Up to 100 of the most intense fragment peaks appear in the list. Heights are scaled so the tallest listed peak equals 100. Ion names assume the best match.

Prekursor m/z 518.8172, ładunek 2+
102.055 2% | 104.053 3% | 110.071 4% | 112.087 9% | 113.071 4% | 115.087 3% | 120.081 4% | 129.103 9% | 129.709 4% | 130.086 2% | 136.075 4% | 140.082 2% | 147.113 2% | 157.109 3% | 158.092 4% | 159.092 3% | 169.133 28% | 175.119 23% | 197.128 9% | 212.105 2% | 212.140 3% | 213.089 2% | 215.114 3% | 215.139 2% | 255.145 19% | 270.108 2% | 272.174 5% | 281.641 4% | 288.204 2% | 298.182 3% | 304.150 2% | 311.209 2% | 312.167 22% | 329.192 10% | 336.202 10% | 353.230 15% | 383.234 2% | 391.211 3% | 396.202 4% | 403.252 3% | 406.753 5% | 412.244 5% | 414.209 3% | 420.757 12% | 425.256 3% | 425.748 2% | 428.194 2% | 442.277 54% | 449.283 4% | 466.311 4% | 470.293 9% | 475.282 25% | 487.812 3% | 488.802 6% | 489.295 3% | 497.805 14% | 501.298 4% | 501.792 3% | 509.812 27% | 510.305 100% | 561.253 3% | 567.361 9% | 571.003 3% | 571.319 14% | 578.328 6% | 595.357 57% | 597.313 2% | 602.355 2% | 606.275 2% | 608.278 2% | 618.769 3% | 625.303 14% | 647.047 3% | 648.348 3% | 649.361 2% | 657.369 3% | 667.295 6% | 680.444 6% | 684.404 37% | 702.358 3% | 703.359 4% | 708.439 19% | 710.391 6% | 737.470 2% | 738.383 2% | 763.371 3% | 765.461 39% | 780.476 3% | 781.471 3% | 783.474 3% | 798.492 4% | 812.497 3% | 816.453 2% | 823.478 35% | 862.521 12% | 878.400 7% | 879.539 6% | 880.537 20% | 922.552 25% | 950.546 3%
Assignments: 175.12 = y1; 272.17 = y2; 329.19 = y3; 442.28 = y4; 571.32 = y5; 684.40 = y6; 420.76 = y7²⁺; 470.29 = y8²⁺; 197.13 = b2; 353.23 = b3; 466.31 = b4; 595.36 = b5; 298.18 = b5²⁺; 708.44 = b6; 765.46 = b7; 383.23 = b7²⁺; 862.52 = b8; 157.11 = y1-H2O; 158.09 = y1-NH3; 255.15 = y2-NH3; 312.17 = y3-NH3; 425.26 = y4-NH3; 823.48 = y7-NH3; 412.24 = y7-NH3²⁺; 922.55 = y8-NH3; 336.20 = b3-NH3; 449.28 = b4-NH3; 578.33 = b5-NH3; 169.13 = a2; 567.36 = a5; 680.44 = a6; 737.47 = a7; 509.81 = parent-H2O²⁺; 510.31 = parent-NH3²⁺; 102.06 = immonium E; 112.09 = immonium R-NH3
Peptide: PVRLEIGPR
Confidence: 0.99
Mods: none
Monoisotopic mass: 1035.6189 Da
Precursor mass error: +0.9 ppm
Explained intensity: 71%
Bonds covered: 8 of 8
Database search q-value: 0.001
From protein: Proline--tRNA ligase (proS, B2UL92)
Position in protein: 367-375
Cleavage: one end was not made by the enzyme
Order taken from the database: none

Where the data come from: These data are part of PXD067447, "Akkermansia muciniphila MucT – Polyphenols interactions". Organism(s): Akkermansia muciniphila ATCC BAA-835. Experimental condition: strain: MucT (ATCC BAA-835); material: cells; medium: basal medium; treatment: vehicle control; time: 21 h. enzyme=trypsin. Which instrument and fragmentation? Orbitrap Exploris 480 and HCD.